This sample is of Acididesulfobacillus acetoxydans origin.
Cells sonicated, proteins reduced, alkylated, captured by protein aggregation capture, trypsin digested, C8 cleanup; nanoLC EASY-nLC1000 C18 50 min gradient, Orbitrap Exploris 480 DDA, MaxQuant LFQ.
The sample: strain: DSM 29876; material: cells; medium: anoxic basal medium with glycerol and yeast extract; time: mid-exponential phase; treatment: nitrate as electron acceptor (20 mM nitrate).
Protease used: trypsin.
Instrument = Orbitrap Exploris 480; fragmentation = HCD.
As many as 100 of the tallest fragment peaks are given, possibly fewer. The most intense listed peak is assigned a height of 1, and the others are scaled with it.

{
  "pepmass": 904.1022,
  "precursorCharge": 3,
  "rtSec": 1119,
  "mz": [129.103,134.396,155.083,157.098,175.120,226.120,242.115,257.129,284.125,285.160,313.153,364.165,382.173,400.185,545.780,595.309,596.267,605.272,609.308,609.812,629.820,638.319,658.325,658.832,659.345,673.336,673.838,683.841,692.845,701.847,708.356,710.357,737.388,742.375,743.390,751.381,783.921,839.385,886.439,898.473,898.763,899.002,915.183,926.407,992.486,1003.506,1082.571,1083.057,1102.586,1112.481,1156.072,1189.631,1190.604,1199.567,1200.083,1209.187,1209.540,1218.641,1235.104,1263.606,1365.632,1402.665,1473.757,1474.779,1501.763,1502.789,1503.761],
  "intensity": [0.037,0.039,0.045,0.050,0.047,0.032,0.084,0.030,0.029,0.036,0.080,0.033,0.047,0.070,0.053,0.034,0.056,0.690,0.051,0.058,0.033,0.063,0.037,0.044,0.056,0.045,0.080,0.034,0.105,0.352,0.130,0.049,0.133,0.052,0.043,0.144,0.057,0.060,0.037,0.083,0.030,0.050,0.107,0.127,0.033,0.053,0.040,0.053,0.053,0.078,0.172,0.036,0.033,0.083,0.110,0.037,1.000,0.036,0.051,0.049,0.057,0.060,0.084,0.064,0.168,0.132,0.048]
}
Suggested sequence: SPGASPGRPAGGPGAGAGVPGESMGGGFGASR
Conf.: probable, 90%
Lower-ranked matches: -
Mods: none; Molecular formula: C112H176N38O39S; Calculated monoisotopic mass: 2709.2678 Da; Error: +6.3 ppm; Cleavages seen: 15 of 31; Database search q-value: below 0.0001; Protein match: LysM domain protein (DEACI_1543, A0A8S0X5F8); Species: Acididesulfobacillus acetoxydans; Precursor neutral mass: 2709.285 Da
Identified fragments: 155.08 is internal-PG; 157.10 is a2+; 175.12 is y1+; 226.12 is internal-PGA; 242.12 is b3+; 284.13 is internal-PGE; 285.16 is a4+; 313.15 is b4+; 382.17 is b5-H2O+; 400.19 is b5+; 596.27 is y13-H2O++; 605.27 is y13++; 609.31 is b15++; 609.81 is b15++ M+1; 673.34 is b17++; 692.85 is b18-H2O++; 701.85 is b18++; 708.36 is y8+; 710.36 is b8+; 742.38 is b19-H2O++; 751.38 is b19++; 839.39 is y9+; 926.41 is y10+; 992.49 is b12+; 1112.48 is y12+; 1156.07 is y27++; 1199.57 is y28++; 1209.54 is y13+; 1235.10 is y29++; 1263.61 is y30++; 1365.63 is y15+; 1473.76 is a19+; 1501.76 is b19+